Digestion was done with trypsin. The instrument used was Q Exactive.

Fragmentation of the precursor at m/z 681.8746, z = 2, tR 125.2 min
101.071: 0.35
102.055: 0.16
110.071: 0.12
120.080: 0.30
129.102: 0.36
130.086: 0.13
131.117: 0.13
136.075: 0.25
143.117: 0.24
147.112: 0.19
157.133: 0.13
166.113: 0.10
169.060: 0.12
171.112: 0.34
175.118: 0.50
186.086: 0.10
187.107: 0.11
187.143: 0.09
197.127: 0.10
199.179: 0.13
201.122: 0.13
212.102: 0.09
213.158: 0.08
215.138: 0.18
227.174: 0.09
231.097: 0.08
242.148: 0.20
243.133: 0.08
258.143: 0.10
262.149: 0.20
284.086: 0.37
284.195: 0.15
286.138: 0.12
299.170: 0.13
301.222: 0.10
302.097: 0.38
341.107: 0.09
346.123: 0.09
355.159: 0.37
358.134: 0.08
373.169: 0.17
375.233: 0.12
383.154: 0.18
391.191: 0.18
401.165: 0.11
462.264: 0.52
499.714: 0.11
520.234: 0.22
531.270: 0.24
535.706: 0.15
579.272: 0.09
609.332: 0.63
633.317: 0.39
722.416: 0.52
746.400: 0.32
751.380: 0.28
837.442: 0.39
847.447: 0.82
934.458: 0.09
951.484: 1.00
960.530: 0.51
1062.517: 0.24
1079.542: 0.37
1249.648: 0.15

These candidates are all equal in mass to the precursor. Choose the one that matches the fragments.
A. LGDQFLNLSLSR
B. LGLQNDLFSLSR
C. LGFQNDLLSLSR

Best fit: B
Count of matched b and y ions: 7 for A, 12 for B and 6 for C.

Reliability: 0.99
Annotation: 101.07 [immonium Q]; 120.08 [immonium F]; 143.12 [a2]; 171.11 [b2]; 175.12 [y1]; 201.12 [int(SL)]; 242.15 [int(LQ)]; 262.15 [y2]; 284.20 [b3]; 299.17 [int(GLQ)]; 358.13 [int(QND)]; 375.23 [y3]; 462.26 [y4]; 531.27 [y9-H2O++]; 609.33 [y5]; 722.42 [y6]; 837.44 [y7]; 934.46 [y8-NH3]; 951.48 [y8]; 1062.52 [y9-NH3]; 1079.54 [y9]; 1249.65 [y11]